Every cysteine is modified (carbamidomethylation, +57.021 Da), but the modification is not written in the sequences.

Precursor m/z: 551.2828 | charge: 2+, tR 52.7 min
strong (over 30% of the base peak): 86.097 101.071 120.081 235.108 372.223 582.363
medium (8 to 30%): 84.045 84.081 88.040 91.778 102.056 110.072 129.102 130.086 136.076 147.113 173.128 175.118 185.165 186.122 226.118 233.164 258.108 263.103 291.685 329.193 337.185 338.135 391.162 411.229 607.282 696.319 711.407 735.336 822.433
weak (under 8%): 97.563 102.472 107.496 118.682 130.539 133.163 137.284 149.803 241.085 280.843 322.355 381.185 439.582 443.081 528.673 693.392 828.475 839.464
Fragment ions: 84.045 imm(E-H2O); 84.081 imm(K-NH3); 86.097 imm(L/I); 88.040 a1; 101.071 imm(Q); 102.056 imm(E); 120.081 imm(F); 129.102 y1-H2O; 130.086 y1-NH3; 147.113 y1; 226.118 int PQ; 235.108 a2; 258.108 int QE; 263.103 b2; 291.685 y5^2+; 372.223 y3; 391.162 b3; 411.229 y7-H2O^2+; 582.363 y5; 693.392 y6-H2O; 711.407 y6; 822.433 y7-NH3; 839.464 y7
Plausible peptides:
1. DFQEPLPQK | secure, 99%
Calculated monoisotopic mass: 1100.5502 Da | Explained intensity: 71% | Bonds covered: 5 of 8 | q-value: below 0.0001 | Neutral mass: 1100.551 Da

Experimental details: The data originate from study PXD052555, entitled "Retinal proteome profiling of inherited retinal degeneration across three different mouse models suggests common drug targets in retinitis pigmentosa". Sample species: Mus musculus. Enzyme: trypsin. Recorded with HCD fragmentation (instrument: Q Exactive).